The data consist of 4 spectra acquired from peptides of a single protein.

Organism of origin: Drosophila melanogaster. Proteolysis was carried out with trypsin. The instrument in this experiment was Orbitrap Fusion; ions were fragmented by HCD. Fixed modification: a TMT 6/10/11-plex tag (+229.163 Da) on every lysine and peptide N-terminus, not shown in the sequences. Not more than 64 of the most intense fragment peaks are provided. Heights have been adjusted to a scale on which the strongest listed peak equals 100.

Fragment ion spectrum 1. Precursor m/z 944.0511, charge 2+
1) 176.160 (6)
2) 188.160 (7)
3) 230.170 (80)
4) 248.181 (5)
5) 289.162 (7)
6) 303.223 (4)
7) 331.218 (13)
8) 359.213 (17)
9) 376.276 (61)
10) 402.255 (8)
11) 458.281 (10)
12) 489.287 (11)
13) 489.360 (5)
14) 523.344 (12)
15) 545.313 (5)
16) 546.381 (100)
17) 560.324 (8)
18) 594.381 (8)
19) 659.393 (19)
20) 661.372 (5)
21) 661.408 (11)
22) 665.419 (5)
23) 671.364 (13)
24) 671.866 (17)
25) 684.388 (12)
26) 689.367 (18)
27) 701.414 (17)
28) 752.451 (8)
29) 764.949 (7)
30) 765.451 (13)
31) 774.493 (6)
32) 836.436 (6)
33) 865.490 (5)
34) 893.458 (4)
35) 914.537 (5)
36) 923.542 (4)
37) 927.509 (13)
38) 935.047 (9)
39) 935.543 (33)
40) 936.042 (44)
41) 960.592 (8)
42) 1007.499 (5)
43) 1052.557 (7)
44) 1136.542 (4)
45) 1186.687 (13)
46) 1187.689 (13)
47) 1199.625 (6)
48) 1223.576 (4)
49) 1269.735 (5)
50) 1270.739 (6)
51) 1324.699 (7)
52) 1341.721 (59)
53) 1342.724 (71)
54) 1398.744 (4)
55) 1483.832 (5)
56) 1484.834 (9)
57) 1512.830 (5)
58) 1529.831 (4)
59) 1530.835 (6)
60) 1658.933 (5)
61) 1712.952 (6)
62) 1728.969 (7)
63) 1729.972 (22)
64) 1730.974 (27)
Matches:
1. EVSRPESVIDGIK: 0.99
Peak labels: y3 546.381, tag ion 230.170, b10 iso1 1342.724, y1 376.276, b10 1341.721, parent-NH3++ iso1 936.042, parent-NH3++ 935.543, b10++ iso1 671.866, b4 701.414, b1 359.213, y9 iso1 1187.689, y9 1186.687, b10++ 671.364, b6 927.509, a1 331.218, b4-NH3 684.388, y4 661.408, b2 458.281, parent-H2O++ 935.047, y7 960.592, b10-NH3 1324.699, y12++ 764.949, y5 774.493, b3 545.313, y2 489.360, b11 1398.744

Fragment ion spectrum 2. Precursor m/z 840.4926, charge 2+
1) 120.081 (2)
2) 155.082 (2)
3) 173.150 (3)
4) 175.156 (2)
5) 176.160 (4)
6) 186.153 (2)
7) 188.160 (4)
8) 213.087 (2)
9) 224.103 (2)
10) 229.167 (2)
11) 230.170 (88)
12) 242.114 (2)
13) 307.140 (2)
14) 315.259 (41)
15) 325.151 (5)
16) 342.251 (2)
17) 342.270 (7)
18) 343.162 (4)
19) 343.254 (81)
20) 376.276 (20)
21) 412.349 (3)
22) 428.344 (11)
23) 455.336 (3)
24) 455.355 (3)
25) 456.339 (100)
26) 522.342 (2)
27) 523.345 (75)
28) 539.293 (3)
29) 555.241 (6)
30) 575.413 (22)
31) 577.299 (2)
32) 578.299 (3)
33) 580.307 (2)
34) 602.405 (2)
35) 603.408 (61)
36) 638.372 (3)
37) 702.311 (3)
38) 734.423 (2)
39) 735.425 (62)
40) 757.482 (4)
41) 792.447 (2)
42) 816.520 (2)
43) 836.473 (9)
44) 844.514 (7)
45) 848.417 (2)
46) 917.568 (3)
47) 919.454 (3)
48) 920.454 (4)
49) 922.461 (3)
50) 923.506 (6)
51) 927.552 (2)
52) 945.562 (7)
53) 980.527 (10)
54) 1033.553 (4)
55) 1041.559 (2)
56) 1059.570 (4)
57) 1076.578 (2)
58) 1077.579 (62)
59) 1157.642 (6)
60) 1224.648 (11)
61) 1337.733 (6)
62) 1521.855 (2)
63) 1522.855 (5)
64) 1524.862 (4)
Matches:
1. ILFPGSTPDFK: 0.99
Peak labels: b2 456.339, tag ion 230.170, b1 343.254, y2 523.345, y4 735.425, y8 1077.579, b3 603.408, a1 315.259, a3 575.413, y1 376.276, a2 428.344, y9 1224.648, y7 980.527, y5 836.473, b7 945.562, b6 844.514, y10 1337.733, b9 1157.642, y6 923.506, internal PGSTPD 555.241, y8-H2O 1059.570, b5 757.482, internal PGST 343.162, y3 638.372, y8++ 539.293, a7 917.568, a6 816.520, b7-H2O 927.552, internal PGS 242.114, internal PG 155.082, immonium F 120.081, internal PGS-H2O 224.103, internal PD 213.087

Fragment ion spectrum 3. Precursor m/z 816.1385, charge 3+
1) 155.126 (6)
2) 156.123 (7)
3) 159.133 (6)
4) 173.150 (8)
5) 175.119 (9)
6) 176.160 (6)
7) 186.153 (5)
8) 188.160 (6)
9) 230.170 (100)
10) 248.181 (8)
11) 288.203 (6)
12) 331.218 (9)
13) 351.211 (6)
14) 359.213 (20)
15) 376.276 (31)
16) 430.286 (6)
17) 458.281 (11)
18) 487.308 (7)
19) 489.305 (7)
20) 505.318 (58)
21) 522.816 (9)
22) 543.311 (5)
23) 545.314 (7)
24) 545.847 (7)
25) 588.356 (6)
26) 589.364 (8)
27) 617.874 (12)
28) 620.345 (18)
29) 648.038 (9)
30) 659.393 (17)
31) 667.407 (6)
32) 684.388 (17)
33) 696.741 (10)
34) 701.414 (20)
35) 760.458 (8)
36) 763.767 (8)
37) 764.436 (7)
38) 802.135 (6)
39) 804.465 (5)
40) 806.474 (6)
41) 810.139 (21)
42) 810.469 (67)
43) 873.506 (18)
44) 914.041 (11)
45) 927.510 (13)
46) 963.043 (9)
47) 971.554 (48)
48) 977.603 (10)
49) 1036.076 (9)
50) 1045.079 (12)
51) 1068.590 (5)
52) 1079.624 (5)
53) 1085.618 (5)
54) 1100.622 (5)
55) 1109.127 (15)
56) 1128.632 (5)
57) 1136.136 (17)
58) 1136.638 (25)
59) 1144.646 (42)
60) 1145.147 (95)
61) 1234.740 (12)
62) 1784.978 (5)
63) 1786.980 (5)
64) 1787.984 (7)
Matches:
1. EVSRPESVVGSIKDEK: 0.90
Peak labels: tag ion 230.170, parent-NH3+++ 810.469, y2 505.318, b14++ 971.554, y1 376.276, parent-H2O+++ 810.139, b1 359.213, b4 701.414, y12++ 873.506, y3 620.345, b4-NH3 684.388, b6 927.510, y7++ 617.874, y7 1234.740, b2 458.281, b13++ 914.041, y4 977.603, y15+++ 696.741, b15++ 1036.076, a1 331.218, b14-NH3++ 963.043, y10++ 760.458, y6++ 589.364, b3 545.314, y2-H2O 487.308, y4++ 489.305, y5++ 545.847, a2 430.286, b4++ 351.211, y8++ 667.407

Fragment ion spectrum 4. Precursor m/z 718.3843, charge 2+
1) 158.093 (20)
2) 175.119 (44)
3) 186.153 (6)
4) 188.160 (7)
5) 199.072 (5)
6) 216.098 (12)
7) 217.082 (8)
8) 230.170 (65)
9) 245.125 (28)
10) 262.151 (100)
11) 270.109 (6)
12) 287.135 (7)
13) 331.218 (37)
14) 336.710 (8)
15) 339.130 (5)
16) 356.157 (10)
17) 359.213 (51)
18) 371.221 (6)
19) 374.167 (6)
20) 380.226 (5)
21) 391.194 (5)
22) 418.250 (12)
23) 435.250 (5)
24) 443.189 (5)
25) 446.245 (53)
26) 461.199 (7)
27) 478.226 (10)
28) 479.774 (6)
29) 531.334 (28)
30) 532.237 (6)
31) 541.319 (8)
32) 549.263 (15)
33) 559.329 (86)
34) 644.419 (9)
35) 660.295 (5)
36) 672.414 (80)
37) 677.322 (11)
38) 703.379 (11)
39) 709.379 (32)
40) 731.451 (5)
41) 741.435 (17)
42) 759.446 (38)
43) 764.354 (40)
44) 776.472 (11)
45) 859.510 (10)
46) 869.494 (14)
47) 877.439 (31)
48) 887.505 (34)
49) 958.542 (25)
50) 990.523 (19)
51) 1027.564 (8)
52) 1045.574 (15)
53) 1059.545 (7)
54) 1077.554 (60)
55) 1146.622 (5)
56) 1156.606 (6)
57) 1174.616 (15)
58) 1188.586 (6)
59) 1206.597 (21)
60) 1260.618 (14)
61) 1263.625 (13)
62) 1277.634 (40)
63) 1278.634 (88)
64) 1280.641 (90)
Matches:
1. ESLLSQASESR: 0.99
Peak labels: y2 262.151, b3 559.329, b4 672.414, tag ion 230.170, y10 1077.554, b2 446.245, b1 359.213, y1 175.119, y7 764.354, b5 759.446, a1 331.218, b6 887.505, parent-H2O++ 709.379, y8 877.439, y2-NH3 245.125, a3 531.334, b7 958.542, y1-NH3 158.093, y9 990.523, b5-H2O 741.435, b9 1174.616, y5 549.263, b8 1045.574, b6-H2O 869.494, a2 418.250, internal SQ 216.098, y6 677.322, y4 478.226, a6 859.510, a4 644.419, internal SE 217.082, b3-H2O 541.319, b8-H2O 1027.564, y4-NH3 461.199, y10-H2O 1059.545, internal SQA 287.135, y3-NH3 374.167, b9-H2O 1156.606, y5-NH3 532.237, a9 1146.622, y3 391.194, internal SE-H2O 199.072, a5 731.451, y6-NH3 660.295

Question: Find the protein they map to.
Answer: Microtubule-associated protein futsch (futsch, Q9W596).